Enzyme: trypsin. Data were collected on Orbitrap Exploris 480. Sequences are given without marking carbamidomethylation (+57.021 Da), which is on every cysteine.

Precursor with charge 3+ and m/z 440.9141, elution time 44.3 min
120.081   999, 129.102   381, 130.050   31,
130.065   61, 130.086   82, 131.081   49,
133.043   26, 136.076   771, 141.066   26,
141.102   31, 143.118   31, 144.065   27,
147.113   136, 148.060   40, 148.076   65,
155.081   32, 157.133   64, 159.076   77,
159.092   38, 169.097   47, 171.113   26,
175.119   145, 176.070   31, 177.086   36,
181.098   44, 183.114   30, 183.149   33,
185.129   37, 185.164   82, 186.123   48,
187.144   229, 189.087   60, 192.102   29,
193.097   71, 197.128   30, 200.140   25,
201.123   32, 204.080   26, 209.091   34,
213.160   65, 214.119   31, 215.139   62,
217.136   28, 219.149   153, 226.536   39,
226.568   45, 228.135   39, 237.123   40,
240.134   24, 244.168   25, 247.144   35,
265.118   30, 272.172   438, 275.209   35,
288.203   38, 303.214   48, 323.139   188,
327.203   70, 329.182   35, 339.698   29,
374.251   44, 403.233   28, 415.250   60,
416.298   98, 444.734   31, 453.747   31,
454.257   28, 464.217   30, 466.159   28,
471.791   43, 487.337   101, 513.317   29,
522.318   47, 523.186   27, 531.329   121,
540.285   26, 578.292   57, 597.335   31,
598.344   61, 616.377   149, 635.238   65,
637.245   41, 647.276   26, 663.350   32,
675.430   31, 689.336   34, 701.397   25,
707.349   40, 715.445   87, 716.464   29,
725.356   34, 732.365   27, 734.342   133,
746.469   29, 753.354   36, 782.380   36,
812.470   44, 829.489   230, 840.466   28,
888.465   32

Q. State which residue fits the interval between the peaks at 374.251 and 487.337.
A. Subtraction gives 113.086, which matches the residue mass of leucine or isoleucine (L/I) (113.084).

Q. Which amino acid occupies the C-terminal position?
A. Lysine (K).

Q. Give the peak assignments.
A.
129.102: y1-H2O
130.086: y1-NH3
136.076: immonium Y
147.113: y1
244.168: y4^2
303.214: y2
327.203: internal INV
329.182: internal TIN
374.251: y3
415.250: y7^2
471.791: y8^2
487.337: y4
522.318: y9^2
616.377: y5
715.445: y6
812.470: y7-NH3
829.489: y7

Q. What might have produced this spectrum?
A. GGYTINVELARK
Match confidence: 99%

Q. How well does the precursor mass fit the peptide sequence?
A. Theory gives m/z 440.9139; the error is then +0.5 ppm.

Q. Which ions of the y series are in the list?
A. y1, y2, y3, y4, y5, y6, y7, y8 and y9.

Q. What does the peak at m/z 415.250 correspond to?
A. That's y7^2 at m/z 415.250, in other words the last 7 residues (NVELARK), charge 2+.

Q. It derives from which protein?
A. Alkaline phosphatase (Ferpe_2003, H9UEV8), residues 305 to 316.